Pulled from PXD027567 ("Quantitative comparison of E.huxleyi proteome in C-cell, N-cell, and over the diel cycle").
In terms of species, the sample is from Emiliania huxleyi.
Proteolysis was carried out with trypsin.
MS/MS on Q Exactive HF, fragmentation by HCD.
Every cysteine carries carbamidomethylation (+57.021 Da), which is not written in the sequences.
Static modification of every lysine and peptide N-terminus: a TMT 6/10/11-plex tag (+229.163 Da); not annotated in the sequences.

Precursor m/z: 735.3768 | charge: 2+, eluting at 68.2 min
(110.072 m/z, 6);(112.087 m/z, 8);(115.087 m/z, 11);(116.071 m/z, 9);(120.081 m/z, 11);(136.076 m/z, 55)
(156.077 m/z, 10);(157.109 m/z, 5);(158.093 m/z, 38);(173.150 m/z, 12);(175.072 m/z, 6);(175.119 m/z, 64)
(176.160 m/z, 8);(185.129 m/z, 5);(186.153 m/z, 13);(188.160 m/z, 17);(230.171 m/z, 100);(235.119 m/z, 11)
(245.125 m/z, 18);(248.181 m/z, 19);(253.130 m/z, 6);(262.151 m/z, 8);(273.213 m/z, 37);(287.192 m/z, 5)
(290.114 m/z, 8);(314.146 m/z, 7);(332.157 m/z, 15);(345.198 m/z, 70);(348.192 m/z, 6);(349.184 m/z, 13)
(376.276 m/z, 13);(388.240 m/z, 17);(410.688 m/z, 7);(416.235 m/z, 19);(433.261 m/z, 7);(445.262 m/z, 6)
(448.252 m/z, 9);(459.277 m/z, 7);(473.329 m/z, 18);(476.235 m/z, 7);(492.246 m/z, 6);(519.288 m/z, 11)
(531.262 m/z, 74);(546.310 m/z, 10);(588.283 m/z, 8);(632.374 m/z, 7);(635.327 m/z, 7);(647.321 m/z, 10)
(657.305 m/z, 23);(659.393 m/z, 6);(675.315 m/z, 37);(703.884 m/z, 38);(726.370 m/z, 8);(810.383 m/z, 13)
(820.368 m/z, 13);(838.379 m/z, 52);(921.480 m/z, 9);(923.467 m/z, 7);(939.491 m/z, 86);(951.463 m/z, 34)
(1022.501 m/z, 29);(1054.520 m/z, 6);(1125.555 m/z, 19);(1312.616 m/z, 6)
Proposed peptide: DADGSYLAVSSR
Probability correct: 99%
Molecular formula: C59[13C]4H101N16[15N]O23; Precursor mass error: +2.0 ppm; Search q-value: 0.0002; Precursor neutral mass: 1468.739 Da; Residues the ladder does not order: none
Identified fragments: 112.09 = immonium R-NH3 | 136.08 = immonium Y | 157.11 = y1-H2O | 158.09 = y1-NH3 | 175.07 = int(SS) | 175.12 = y1 | 185.13 = int(LA) | 230.17 = whole tag | 245.13 = y2-NH3 | 262.15 = y2 | 332.16 = y3-NH3 | 345.20 = b1 | 348.19 = int(YLA) | 349.18 = y3 | 388.24 = a2 | 416.24 = b2 | 448.25 = y4 | 519.29 = y5 | 531.26 = b3 | 588.28 = b4 | 632.37 = y6 | 647.32 = a5 | 657.31 = b5-H2O | 675.32 = b5 | 726.37 = precursor-H2O++ | 810.38 = a6 | 820.37 = b6-H2O | 838.38 = b6 | 921.48 = y9-H2O | 923.47 = a7 | 939.49 = y9 | 951.46 = b7 | 1022.50 = b8 | 1054.52 = y10 | 1125.56 = y11